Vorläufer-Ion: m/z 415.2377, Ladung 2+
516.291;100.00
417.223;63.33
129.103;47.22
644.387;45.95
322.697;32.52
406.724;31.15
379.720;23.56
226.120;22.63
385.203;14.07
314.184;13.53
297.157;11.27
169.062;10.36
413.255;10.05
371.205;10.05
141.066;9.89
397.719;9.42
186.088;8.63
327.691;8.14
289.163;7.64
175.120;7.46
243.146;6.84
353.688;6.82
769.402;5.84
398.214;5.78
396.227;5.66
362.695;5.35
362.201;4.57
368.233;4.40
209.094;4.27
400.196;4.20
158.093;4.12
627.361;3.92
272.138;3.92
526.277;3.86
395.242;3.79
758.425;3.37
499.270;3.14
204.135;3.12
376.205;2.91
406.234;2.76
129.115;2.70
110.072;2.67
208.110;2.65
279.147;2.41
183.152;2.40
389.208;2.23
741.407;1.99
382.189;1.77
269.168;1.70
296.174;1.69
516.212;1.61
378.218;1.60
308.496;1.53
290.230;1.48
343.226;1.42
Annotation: 175.12 (y1 +R); 289.16 (y2 +N); 417.22 (y3 +Q); 516.29 (y4 +V); 644.39 (y5 +K); 322.70 (y5(2+)); 758.43 (y6 +N); 379.72 (y6(2+)); 186.09 (b2 +AN); 314.18 (b3 +K); 413.26 (b4 +V); 272.14 (y2-17); 400.20 (y3-17); 627.36 (y5-17); 741.41 (y6-17); 371.21 (y6-17(2+)); 169.06 (b2-17); 296.17 (b3-18); 297.16 (b3-17); 395.24 (b4-18); 396.23 (b4-17); 158.09 (a2); 406.23 (precursor-18(2+)); 406.72 (precursor-17(2+)); 243.15 (NK internal); 129.12 (R immonium)
Proposed peptide: ANKVQNR (secure)
Modifications: none | Calculated mass: 828.4566 Da | Share of listed intensity explained: 69% | Bonds covered: 6 of 6 | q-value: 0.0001 | From protein: CRISPR type III-B/RAMP module-associated protein Cmr5 (DEACI_0429, A0A8S0WHN3) | Protein positions: 2-8 | Taxon: Acididesulfobacillus acetoxydans | Neutral mass: 828.461 Da | Residues the ladder does not order: none

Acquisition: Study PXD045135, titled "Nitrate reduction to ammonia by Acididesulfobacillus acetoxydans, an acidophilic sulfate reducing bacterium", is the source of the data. Species of origin: Acididesulfobacillus acetoxydans. Sample details: strain: DSM 29876; material: cells; medium: anoxic basal medium with glycerol and yeast extract; time: mid-exponential phase; treatment: sulfate as electron acceptor (20 mM sulfate). enzyme=trypsin. Fragmentation was carried out by HCD, with Orbitrap Exploris 480 as the instrument.